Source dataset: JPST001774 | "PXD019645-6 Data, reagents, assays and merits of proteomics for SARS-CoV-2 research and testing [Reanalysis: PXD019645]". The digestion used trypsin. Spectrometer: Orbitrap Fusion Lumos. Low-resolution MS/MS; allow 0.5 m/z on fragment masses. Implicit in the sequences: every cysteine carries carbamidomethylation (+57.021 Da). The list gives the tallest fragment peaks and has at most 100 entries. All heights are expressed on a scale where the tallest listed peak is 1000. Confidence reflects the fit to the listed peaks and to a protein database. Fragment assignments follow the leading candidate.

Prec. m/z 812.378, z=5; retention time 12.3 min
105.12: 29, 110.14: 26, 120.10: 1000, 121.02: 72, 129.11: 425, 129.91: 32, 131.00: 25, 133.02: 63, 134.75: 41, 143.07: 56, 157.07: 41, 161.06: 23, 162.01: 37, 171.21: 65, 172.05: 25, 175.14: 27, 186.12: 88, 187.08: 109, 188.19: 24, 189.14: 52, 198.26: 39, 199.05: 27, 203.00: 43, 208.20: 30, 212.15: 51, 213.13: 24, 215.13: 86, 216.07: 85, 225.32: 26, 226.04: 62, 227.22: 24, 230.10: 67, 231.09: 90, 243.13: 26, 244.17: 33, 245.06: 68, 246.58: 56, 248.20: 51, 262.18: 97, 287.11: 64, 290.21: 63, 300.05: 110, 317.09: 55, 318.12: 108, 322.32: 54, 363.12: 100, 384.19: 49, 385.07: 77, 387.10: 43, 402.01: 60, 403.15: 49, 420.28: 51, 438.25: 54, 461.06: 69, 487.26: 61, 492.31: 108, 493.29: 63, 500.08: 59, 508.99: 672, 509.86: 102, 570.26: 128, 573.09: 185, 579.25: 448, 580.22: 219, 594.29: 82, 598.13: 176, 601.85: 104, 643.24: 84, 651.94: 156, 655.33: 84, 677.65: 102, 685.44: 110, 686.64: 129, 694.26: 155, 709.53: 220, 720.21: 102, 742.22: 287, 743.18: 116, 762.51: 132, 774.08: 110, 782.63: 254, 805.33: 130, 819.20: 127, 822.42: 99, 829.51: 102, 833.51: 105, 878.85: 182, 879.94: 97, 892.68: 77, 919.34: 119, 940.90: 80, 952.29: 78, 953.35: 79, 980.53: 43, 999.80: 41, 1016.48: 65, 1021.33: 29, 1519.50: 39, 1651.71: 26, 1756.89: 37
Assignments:
- imm(H), 110.14
- imm(F), 120.10
- y1-H2O, 157.07
- y1, 175.14
- y3++, 198.26
- y2-NH3, 215.13
- b2, 230.10
- b5++, 231.09
- y4++, 246.58
- y5++, 290.21
- b3-NH3 or b6++, 300.05
- b3, 317.09
- b9++, 420.28
- b5, 461.06
- y4, 492.31
- y9++, 508.99
- a6, 570.26
- y10++, 573.09
- y5, 579.25
- y5 iso1, 580.22
- b6, 598.13
- y12++, 651.94
- b7, 655.33
- y6, 694.26
- b8, 742.22
- b8 iso1, 743.18
- b16++, 762.51
- y14++, 782.63
- y7-NH3, 805.33
- b17++, 819.20
- y7, 822.42
- y8, 919.34
- y17++, 940.90
- b10, 952.29
- y9, 1016.48
First choice: DNSGSHGSPISGKLEGIFFSCSTEFNTGKPPQDSPYGR
Reliability: near certain, 99%
Explained intensity: 55% | Stretches of unproven order: D1-N2, G4-S5, S11-G16, F18-C21, S22-E24, F25-N26, T27-G28, Y36-G37